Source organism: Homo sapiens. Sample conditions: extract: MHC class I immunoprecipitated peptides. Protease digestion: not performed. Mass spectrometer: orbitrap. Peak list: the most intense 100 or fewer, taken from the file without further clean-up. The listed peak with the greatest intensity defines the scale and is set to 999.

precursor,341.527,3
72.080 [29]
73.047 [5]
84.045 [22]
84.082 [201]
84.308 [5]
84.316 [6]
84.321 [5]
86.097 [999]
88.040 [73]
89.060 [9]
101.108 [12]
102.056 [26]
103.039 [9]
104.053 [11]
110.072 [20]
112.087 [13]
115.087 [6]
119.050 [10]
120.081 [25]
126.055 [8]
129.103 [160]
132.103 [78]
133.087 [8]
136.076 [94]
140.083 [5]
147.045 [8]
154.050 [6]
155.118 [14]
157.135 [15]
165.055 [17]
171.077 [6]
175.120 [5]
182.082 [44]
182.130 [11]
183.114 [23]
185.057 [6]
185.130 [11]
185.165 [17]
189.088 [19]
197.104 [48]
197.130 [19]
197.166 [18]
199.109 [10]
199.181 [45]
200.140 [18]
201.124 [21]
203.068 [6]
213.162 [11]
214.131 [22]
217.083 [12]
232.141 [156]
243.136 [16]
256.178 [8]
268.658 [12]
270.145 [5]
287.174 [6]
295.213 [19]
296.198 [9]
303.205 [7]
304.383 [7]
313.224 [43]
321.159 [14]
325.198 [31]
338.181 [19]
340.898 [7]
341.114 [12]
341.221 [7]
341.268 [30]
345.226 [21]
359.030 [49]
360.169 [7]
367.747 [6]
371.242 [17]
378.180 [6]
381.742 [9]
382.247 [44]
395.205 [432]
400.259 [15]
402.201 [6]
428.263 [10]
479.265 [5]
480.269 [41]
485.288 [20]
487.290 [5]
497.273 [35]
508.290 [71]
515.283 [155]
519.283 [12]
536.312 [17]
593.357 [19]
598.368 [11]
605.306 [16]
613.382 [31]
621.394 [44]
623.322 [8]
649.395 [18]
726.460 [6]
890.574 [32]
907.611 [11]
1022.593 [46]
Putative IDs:
  KALSDLGRY [confident]
Elemental formula: C45H75N13O14 | Calculated monoisotopic mass: 1021.5556 Da | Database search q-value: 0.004 | From protein: Zinc finger CCCH domain-containing protein 7A (ZC3H7A, Q8IWR0) | Measured neutral mass: 1021.559 Da | Order not shown by the fragments: K1-A2
Interpreted peaks: 84.082 K-NH3 immonium, 86.097 L/I immonium, 88.040 D immonium, 101.108 a1, 112.087 R-NH3 immonium, 136.076 Y immonium, 157.135 internal-AL-CO, 182.082 y1, 182.130 b2-H2O, 183.114 b2-NH3, 185.057 internal-SD-H2O, 185.130 internal-AL, 200.140 b2, 201.124 internal-LS, 203.068 internal-SD, 214.131 internal-GR, 295.213 b3-H2O, 296.198 b3-NH3, 313.224 b3, 321.159 y2-NH3, 338.181 y2, 378.180 y3-NH3, 382.247 b4-H2O, 395.205 y3, 400.259 b4, 487.290 a5, 497.273 b5-H2O, 508.290 y4, 515.283 b5, 605.306 y5-H2O, 623.322 y5